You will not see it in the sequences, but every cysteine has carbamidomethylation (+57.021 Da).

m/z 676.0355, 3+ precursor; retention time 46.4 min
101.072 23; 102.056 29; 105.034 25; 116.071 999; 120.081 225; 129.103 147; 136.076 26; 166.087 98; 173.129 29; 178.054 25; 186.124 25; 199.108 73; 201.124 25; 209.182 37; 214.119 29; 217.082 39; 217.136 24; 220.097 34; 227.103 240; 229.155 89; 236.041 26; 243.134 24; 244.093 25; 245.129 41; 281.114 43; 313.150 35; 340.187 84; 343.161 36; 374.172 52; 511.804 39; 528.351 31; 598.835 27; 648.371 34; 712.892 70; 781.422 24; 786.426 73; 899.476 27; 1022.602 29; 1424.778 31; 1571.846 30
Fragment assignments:
116.071	y1+
227.103	internal PE
120.081	F immonium
129.103	b2++
229.155	y2+
340.187	y3-H2O+
199.108	internal PE-CO
786.426	b14++
712.892	b13++
374.172	internal EFP
245.129	internal FP
343.161	internal ENV
313.150	internal PSQ
648.371	b12++
1424.778	b13+
528.351	b5+
1571.846	b14+
173.129	internal LS-CO
214.119	internal NV
102.056	E immonium
598.835	b11++
899.476	b16++
186.124	internal NV-CO
244.093	internal EN
201.124	internal LS
243.134	internal LE
217.136	internal FP-CO
101.072	Q immonium
Top candidate: KKALSPSQLENVEFPELP
Conf.: fairly confident, 90%
Modifications: none | Monoisotopic mass: 2025.0783 Da | Precursor error: +3.2 ppm | Intensity explained: 85% | Bonds covered: 8 of 17 | Stretches of unproven order: A3-S5, P6-N11, P15-E16

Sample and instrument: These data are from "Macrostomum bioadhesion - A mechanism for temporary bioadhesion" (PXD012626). The biological material was derived from Macrostomum lignano. Experimental condition: strain: DV1; material: tail tissue; extract: deglycosylated. Peptides were generated by digestion with Lys-N. The instrument in this experiment was Q Exactive; ions were fragmented by HCD.